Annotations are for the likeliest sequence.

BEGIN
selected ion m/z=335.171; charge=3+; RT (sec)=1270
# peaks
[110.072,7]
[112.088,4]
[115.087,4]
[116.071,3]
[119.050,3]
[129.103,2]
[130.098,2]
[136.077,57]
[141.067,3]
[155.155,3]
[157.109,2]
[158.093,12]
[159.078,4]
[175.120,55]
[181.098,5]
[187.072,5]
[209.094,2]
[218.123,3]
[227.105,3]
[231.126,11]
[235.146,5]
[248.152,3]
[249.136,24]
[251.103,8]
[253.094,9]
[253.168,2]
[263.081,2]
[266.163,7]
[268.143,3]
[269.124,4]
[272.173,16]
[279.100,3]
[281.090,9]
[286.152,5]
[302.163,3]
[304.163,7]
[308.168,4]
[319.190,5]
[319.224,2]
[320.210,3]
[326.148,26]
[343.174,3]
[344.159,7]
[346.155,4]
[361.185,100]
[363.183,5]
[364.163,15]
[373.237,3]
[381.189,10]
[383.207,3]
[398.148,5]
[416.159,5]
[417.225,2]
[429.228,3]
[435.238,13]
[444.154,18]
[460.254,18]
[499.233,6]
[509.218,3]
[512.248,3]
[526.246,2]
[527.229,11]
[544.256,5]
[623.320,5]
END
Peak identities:
175.12,y1 +R
304.16,y2 +E
361.19,y3 +G
181.10,y3^2
460.25,y4 +V
623.32,y5 +Y
266.16,b2 +KH
381.19,b3 +D
544.26,b4 +Y
157.11,y1-H2O
158.09,y1-NH3
286.15,y2-H2O
343.17,y3-H2O
344.16,y3-NH3
248.15,b2-H2O
249.14,b2-NH3
363.18,b3-H2O
364.16,b3-NH3
526.25,b4-H2O
527.23,b4-NH3
159.08,internal GE-CO
187.07,internal GE
251.10,internal DY-CO
253.09,internal HD
279.10,internal DY
416.16,internal HDY
110.07,H immonium
112.09,R-NH3 immonium
136.08,Y immonium
What it could be: {"KHDYVGER": 0.99}
Mods: none | Formula: C43H66N14O14 | Theoretical neutral mass: 1002.4883 Da | Cleavages seen: 6 of 7 | From protein: Zinc finger imprinted 2 (ZIM2, Q9NZV7) | Residues: 457-464 | Observed mass: 1002.491 Da | Order taken from the database: K1-H2

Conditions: Species of origin: Homo sapiens. Proteins were digested with trypsin. The fragmentation method was HCD.